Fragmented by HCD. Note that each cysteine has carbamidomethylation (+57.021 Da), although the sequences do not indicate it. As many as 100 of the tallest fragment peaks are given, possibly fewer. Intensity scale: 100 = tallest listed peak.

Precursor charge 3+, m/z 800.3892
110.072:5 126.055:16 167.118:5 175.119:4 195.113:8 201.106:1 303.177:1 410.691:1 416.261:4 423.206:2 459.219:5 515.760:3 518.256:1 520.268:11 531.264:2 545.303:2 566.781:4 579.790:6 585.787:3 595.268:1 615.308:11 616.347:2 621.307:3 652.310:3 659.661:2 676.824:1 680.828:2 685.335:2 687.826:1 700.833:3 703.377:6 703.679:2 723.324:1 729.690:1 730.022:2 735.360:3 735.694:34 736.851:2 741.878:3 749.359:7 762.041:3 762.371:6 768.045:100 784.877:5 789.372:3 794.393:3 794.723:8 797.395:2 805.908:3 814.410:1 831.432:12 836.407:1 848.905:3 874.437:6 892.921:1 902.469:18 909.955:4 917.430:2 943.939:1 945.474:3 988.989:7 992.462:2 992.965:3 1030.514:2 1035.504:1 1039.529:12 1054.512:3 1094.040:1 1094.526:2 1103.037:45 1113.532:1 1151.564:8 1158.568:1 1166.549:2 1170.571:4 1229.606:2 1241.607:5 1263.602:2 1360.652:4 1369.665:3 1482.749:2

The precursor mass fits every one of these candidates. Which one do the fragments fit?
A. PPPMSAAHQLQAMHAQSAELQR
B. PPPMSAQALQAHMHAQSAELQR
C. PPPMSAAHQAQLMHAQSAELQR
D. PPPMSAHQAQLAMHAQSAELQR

A, that is, PPPMSAAHQLQAMHAQSAELQR. b and y ions matched to peaks: 44 for A, 28 for B, 36 for C and 36 for D.

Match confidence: very likely
Annotation:
- H immonium, 110.07
- a2, 167.12
- y1, 175.12
- b2, 195.11
- y2, 303.18
- y3, 416.26
- b4, 423.21
- b9²⁺, 459.22
- b10²⁺, 515.76
- y9²⁺, 520.27
- y4, 545.30
- b11²⁺, 579.79
- y10²⁺, 585.79
- int(PMSAAH), 595.27
- b12²⁺, 615.31
- y5, 616.35
- y11²⁺, 621.31
- b7, 652.31
- y12-NH3²⁺, 676.82
- b13²⁺, 680.83
- y12²⁺, 685.34
- y6, 703.38
- y20³⁺, 735.69
- y13²⁺, 741.88
- b14²⁺, 749.36
- y21³⁺, 768.05
- b15²⁺, 784.88
- b8, 789.37
- prec-H2O³⁺, 794.39
- prec-NH3³⁺, 794.72
- y14-NH3²⁺, 797.40
- y14²⁺, 805.91
- y7-NH3, 814.41
- y7, 831.43
- b16²⁺, 848.91
- y15²⁺, 874.44
- y8, 902.47
- y16²⁺, 909.96
- b9, 917.43
- y17²⁺, 945.47
- y18²⁺, 988.99
- b19²⁺, 992.46
- b19²⁺ M+1, 992.97
- b10, 1030.51
- y9, 1039.53
- y19²⁺, 1054.51
- y20-H2O²⁺, 1094.04
- y20-NH3²⁺, 1094.53
- y20²⁺, 1103.04
- y21²⁺, 1151.56
- b11, 1158.57
- y10, 1170.57
- b12, 1229.61
- y11, 1241.61
- b13, 1360.65
- y12, 1369.67
- y13, 1482.75